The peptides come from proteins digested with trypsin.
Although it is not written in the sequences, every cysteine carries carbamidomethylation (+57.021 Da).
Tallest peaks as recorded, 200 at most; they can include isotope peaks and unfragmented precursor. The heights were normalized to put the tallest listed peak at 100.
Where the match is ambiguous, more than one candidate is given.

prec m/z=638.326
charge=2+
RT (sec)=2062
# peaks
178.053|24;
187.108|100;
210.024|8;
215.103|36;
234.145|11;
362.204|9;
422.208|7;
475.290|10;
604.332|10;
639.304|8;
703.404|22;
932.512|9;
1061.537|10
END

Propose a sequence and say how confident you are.
1. VDEISQEISQK [high, 99%]

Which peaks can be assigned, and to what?
a2+ = 187.108 | b2+ = 215.103 | y5+ = 604.332 | y9+ = 1061.537 | y4+ = 475.290 | y8+ = 932.512 | y3+ = 362.204